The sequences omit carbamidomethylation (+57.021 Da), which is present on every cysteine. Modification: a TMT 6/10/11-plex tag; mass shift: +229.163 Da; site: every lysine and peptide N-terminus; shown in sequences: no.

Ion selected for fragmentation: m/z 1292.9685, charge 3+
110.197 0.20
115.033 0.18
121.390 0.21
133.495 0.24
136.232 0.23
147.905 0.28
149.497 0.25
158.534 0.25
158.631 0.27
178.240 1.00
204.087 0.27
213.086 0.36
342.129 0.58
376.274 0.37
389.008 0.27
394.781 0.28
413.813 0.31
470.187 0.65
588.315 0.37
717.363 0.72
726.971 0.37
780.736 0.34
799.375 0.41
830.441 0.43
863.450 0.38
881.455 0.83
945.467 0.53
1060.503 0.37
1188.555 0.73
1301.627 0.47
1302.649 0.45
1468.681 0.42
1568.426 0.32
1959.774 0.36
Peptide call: AGTEELDDQIQANLPDEQVLSEEEIDENFK - highly likely, 90%
Modifications: only the fixed ones; Calculated mass: 3875.8842 Da; Mass error: -0.1 ppm; Cleavages seen: 10 of 29; Source protein: Calpain-1 catalytic subunit (IARS1, A0ABI7ZY33); Organism: Felis catus; Stretches of unproven order: A1-E4, Q11-L20, S21-I25, D26-F29
Fragment matches: 376.274: y1; 881.455: y5; 1468.681: y10; 588.315: b4; 717.363: b5; 830.441: b6; 945.467: b7; 1060.503: b8; 1188.555: b9; 1301.627: b10; 863.450: y5-H2O; 213.086: internal-PD; 342.129: internal-PDE; 470.187: internal-PDEQ

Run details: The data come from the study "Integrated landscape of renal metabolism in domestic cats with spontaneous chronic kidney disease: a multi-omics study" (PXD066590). Sample origin: Felis catus. Sample details: material: kidney cortex. Peptides were generated by digestion with trypsin. Acquisition was done on Orbitrap Fusion Lumos.